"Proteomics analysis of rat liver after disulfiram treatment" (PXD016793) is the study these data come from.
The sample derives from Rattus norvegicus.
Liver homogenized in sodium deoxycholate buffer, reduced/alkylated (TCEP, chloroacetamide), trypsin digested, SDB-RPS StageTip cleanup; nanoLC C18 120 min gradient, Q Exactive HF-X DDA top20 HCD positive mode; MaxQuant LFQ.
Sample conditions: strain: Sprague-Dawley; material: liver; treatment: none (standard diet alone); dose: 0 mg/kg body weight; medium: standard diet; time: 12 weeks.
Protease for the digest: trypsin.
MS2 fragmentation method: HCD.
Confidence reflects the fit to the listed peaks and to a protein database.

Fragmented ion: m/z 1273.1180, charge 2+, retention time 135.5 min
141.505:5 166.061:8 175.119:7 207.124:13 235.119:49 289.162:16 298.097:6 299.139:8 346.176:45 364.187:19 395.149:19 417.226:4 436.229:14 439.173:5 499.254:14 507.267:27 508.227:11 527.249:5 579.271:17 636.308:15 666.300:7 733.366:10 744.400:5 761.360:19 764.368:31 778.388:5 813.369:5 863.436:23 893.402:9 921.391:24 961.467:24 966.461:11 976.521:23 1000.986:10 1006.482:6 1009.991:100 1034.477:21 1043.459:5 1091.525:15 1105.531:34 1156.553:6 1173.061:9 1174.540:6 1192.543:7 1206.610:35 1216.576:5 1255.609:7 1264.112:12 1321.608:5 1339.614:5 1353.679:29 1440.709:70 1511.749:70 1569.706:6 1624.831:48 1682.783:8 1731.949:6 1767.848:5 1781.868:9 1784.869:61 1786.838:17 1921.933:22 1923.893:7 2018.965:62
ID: LSYYPHC(cam)LASFTELVQEAFGGR
Estimated confidence: high, 99%
Monoisotopic mass: 2544.2107 Da; Mass error: +4.2 ppm; Cleavages seen: 19 of 21; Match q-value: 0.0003; From protein: Glycine N-methyltransferase (Gnmt, P13255); Taxon: Rattus norvegicus; Neutral mass: 2544.221 Da
Assigned peaks: 175.119 -> y1+; 289.162 -> y3+; 436.229 -> y4+; 507.267 -> y5+; 636.308 -> y6+; 764.368 -> y7+; 863.436 -> y8+; 976.521 -> y9+; 1206.610 -> y11+; 1353.679 -> y12+; 1440.709 -> y13+; 1511.749 -> y14+; 1624.831 -> y15+; 1784.869 -> y16+; 1921.933 -> y17+; 961.467 -> y17++; 2018.965 -> y18+; 1009.991 -> y18++; 1091.525 -> y19++; 1173.061 -> y20++; 1216.576 -> y21++; 364.187 -> b3+; 527.249 -> b4+; 761.360 -> b6+; 921.391 -> b7+; 1034.477 -> b8+; 1192.543 -> b10+; 1339.614 -> b11+; 1569.706 -> b13+; 1682.783 -> b14+; 1781.868 -> b15+; 1767.848 -> y16-NH3+; 1000.986 -> y18-H2O++; 346.176 -> b3-H2O+; 1174.540 -> b10-H2O+; 1321.608 -> b11-H2O+; 499.254 -> a4+; 733.366 -> a6+; 893.402 -> a7+; 1006.482 -> a8+; 1264.112 -> precursor-H2O++; 207.124 -> internal PH-CO; 235.119 -> internal PH; 298.097 -> internal HC(cam); 395.149 -> internal PHC(cam); 579.271 -> internal PHC(cam)LA; 666.300 -> internal PHC(cam)LAS